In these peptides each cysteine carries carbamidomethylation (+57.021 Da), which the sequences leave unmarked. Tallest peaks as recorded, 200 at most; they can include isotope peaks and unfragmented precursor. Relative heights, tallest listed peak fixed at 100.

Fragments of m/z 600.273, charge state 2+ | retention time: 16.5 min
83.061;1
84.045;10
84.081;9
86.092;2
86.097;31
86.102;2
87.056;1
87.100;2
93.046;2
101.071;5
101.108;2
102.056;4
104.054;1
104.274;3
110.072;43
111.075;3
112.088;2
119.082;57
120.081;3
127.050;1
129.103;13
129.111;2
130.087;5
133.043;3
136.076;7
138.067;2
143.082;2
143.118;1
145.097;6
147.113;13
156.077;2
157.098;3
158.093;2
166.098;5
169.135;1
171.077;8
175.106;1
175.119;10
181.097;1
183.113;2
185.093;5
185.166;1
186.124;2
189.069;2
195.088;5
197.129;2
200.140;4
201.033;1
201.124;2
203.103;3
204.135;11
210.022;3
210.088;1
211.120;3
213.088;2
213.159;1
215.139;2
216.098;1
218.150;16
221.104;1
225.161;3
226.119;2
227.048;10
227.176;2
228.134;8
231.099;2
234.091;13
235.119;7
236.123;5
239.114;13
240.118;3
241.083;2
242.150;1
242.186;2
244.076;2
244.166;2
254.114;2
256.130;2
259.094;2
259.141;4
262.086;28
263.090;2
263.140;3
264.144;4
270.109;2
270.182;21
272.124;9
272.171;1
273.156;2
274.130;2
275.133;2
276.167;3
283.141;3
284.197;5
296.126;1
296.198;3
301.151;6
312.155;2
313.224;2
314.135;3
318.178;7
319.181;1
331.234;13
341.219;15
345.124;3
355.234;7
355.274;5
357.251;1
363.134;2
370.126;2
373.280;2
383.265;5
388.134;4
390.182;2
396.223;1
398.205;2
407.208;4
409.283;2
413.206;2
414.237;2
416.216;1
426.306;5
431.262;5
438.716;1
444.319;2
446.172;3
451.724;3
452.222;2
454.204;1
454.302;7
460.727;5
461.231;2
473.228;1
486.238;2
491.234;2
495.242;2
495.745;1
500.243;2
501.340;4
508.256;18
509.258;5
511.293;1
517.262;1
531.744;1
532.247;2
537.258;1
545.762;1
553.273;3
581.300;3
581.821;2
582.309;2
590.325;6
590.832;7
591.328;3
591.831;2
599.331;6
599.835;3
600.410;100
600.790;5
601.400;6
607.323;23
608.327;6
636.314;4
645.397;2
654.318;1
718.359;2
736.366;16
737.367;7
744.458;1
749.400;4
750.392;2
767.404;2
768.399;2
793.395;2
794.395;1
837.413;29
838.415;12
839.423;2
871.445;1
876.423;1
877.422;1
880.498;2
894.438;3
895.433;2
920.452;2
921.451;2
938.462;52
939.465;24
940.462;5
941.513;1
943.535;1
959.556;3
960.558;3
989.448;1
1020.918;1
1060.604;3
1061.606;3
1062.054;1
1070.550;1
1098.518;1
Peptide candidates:
#1 TCTTEVTMTR (99%)
Modifications: only the fixed ones
Chemical formula: C46H82N14O19S2
Matched intensity: 29%
Assignments: 175.119 [y_1], 276.167 [y_2], 407.208 [y_3], 508.256 [y_4], 607.323 [y_5], 736.366 [y_6], 837.413 [y_7], 938.462 [y_8], 262.086 [b_2], 363.134 [b_3], 158.093 [y_1-NH3], 259.141 [y_2-NH3], 390.182 [y_3-NH3], 491.234 [y_4-NH3], 718.359 [y_6-H2O], 920.452 [y_8-H2O], 460.727 [y_8-H2O^2], 244.076 [b_2-H2O], 345.124 [b_3-H2O], 446.172 [b_4-H2O], 234.091 [a_2], 84.045 [E-H2O immonium], 102.056 [E immonium], 104.054 [M immonium], 112.088 [R-NH3 immonium], 133.043 [C(cam) immonium], 263.090 [b_2 M+1], 461.231 [y_8-H2O^2 M+1], 509.258 [y_4 M+1], 608.327 [y_5 M+1], 737.367 [y_6 M+1], 838.415 [y_7 M+1], 839.423 [y_7 M+2], 921.451 [y_8-H2O M+1], 939.465 [y_8 M+1], 940.462 [y_8 M+2]
Likely interfering peptide: HTSQVTILNGK [z=2] - 147.113 [y_1], 204.135 [y_2], 239.114 [b_2], 318.178 [y_3], 431.262 [y_4], 454.204 [b_4], 553.273 [b_5], 645.397 [y_6], 654.318 [b_6], 744.458 [y_7], 767.404 [b_7], 959.556 [y_9], 1060.604 [y_10]

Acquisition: Digestion of the proteins employed trypsin. Tandem mass spectra were obtained by HCD.